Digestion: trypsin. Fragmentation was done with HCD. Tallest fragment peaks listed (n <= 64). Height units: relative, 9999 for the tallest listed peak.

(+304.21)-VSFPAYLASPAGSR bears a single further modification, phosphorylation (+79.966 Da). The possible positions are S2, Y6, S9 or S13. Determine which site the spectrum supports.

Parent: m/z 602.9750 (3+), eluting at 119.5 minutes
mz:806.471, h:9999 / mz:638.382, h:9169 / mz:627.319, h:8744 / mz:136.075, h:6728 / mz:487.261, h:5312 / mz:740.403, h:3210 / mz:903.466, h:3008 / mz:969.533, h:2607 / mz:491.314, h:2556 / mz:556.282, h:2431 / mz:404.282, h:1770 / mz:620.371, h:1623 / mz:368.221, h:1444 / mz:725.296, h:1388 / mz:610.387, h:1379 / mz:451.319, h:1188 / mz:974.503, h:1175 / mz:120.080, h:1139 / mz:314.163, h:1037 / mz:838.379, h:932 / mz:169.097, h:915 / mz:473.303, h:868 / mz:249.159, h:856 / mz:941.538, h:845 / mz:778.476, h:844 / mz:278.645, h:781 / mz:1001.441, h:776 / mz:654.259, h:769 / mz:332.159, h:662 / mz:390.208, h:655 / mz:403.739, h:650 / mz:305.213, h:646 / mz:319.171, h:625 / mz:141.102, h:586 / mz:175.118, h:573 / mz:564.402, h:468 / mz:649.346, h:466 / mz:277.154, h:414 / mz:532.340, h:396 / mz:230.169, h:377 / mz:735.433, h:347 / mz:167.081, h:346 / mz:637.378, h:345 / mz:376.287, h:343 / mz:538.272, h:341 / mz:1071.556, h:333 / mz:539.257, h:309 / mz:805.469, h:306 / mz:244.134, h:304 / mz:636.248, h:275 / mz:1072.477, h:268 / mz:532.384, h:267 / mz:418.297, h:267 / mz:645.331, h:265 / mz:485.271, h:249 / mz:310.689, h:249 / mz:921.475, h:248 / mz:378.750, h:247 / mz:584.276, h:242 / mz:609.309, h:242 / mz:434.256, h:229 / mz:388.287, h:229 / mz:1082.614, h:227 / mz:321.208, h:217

The peptide is (+304.21)-VSFPAYLAS(+79.97)PAGSR; the site is S9. y7 at 725.296, y8 at 838.379 and b6 at 969.533: consistent with S9, not with Y6. y3 at 319.171, y4 at 390.208 and y5 at 487.261: consistent with S9, not with S13. The modification must be on S9, not on S2, to fit b3 at 638.382, b5 at 806.471 and b6 at 969.533.

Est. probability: 0.99
Annotated peaks: {"y1": 175.118, "y3": 319.171, "y4": 390.208, "y5": 487.261, "y5(2+)": 244.134, "y6": 654.259, "y7": 725.296, "y8": 838.379, "y9": 1001.441, "y10": 1072.477, "b1": 404.282, "b2": 491.314, "b3": 638.382, "b4": 735.433, "b5": 806.471, "b6": 969.533, "b7": 1082.614, "y6-H3PO4": 556.282, "y6-H2O": 636.248, "y6-H3PO4(2+)": 278.645, "y7-H3PO4": 627.319, "y7-H3PO4(2+)": 314.163, "y8-H3PO4": 740.403, "y9-H3PO4": 903.466, "y10-H3PO4": 974.503, "y11-H3PO4": 1071.556, "b2-H2O": 473.303, "b3-H2O": 620.371, "a1": 376.287, "a3": 610.387, "a5": 778.476, "a6": 941.538, "int PA-CO": 141.102, "int PA": 169.097, "int YL-CO": 249.159, "int YL": 277.154, "int SFP": 332.159, "imm. F": 120.080, "imm. Y": 136.075, "whole tag": 305.213}